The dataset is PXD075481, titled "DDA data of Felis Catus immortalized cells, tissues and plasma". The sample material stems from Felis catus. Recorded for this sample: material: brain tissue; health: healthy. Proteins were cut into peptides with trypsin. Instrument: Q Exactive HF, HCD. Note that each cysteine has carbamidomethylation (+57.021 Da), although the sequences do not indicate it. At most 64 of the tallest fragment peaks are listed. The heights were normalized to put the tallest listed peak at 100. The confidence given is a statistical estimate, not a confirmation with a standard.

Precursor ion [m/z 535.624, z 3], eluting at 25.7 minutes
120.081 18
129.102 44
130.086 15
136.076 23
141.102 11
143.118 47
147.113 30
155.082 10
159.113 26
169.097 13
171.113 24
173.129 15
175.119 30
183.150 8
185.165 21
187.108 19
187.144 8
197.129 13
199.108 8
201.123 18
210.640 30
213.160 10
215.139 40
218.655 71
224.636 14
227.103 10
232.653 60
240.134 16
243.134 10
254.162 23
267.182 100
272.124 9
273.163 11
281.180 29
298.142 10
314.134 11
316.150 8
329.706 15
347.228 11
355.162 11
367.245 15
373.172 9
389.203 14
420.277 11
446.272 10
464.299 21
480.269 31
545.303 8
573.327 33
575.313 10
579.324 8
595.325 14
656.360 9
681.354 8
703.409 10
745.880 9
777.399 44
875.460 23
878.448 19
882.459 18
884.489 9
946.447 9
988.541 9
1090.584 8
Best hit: AVSVEAAVTPAEPHAR 0.90 / LPRPPPPEM[+15.9949]PESLK with an M+1 precursor 0.05
Different peptides fit this precursor.
Modified residues: none
Theoretical neutral mass: 1603.8318 Da
Matched intensity: 18%
Bonds covered: 5 of 15
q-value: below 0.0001
Source protein: Transmembrane protein 132A (TMEM132A, A0ABI8AMZ6)
Protein positions: 125-140
Taxon: Felis catus
Residues the ladder does not order: A1-V2, S3-V8, P10-E12, P13-A15
Fragment assignments under the best match:
143.118 a2
171.113 b2
175.119 y1
240.134 b3-H2O
389.203 y7^2
480.269 y4
777.399 y7
878.448 y8
Likely interfering peptide: LEGDVTLGDKEVTAR, 3+, precursor 534.95. Ions: b2 243.134, y4 446.272, y5 575.313, y6 703.409, y8 875.460, y9 988.541